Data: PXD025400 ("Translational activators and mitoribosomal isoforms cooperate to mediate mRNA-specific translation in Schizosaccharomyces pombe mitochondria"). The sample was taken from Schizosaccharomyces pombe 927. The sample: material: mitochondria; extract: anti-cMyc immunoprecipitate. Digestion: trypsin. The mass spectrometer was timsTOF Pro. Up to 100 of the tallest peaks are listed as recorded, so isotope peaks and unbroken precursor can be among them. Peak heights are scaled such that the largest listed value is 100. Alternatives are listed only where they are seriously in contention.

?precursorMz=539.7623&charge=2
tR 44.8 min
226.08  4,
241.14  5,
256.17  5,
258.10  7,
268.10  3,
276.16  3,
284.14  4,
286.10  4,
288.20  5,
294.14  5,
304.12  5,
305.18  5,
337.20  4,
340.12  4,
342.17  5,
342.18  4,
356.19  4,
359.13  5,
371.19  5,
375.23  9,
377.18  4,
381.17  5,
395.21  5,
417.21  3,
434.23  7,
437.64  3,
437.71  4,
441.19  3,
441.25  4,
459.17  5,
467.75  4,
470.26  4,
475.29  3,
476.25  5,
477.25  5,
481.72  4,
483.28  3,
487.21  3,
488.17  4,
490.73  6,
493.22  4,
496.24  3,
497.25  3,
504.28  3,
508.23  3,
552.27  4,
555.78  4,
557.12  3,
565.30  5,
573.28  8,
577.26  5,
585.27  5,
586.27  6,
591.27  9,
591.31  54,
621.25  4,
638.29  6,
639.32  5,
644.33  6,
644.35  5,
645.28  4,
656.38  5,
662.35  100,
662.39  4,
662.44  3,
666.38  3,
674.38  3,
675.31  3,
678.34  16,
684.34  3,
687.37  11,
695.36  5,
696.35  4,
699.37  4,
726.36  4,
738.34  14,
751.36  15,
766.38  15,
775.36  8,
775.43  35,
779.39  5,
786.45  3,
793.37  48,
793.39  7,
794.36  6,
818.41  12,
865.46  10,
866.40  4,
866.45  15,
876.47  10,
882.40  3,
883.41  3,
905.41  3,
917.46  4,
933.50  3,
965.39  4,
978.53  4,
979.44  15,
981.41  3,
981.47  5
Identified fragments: y6 751.36, y8 979.44, y7-CH4SO 818.41, y6-CH4SO 687.37, y5 638.29, y2 294.14, b5-NH3 552.27, y8-NH3++ 481.72, b4 441.25, y5-NH3 621.25, y3-H2O 377.18, y7 882.40, y7 M+1 883.41, b6 684.34
Leading candidate: VPMLQDTM[+15.9949]K
Est. probability: 90%
Formula: C45H79N11O15S2 | Intensity explained: 13% | From protein: Alpha-1,2-galactosyltransferase (gma12, Q09174) | Position in protein: 164-172